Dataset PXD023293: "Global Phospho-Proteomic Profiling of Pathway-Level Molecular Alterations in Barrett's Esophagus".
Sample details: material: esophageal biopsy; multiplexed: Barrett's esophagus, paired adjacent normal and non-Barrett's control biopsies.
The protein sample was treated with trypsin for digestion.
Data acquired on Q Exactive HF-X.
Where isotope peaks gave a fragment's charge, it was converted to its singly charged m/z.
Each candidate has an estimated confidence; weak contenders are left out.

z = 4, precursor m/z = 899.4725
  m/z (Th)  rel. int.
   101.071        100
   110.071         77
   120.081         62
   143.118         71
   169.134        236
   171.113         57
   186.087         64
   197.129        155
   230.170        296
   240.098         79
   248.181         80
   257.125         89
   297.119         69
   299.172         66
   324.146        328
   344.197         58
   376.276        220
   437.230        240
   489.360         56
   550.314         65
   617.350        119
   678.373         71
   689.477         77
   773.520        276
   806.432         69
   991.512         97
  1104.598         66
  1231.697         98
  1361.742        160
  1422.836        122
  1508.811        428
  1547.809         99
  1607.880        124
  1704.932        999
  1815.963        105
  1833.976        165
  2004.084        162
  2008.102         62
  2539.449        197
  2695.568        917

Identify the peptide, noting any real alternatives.
WHLLQQQGLSGSQQGLEPVFEAC[Carbamidomethyl]LDQLRK[TMT6plex] - almost certain

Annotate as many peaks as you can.
ion	m/z
Q immonium	101.071
H immonium	110.071
F immonium	120.081
int. GL-CO	143.118
int. PV-CO	169.134
int. GL	171.113
int. QG	186.087
int. PV	197.129
intact tag	230.170
int. QQ	257.125
int. QGL	299.172
b2	324.146
int. PVF	344.197
y1	376.276
b3	437.230
b4	550.314
b5	678.373
y4	773.520
b6	806.432
b8	991.512
b9	1104.598
y9	1361.742
y10	1508.811
y11	1607.880
y12	1704.932
y13-H2O	1815.963
y13	1833.976
y15	2004.084

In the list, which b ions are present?
b2, b3, b4, b5, b6, b8 and b9.

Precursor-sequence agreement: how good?
Error in ppm: -0.2 (calculated m/z 899.4727).

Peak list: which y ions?
y1, y4, y9, y10, y11, y12, y13 and y15.

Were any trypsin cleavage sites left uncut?
1 (after R28).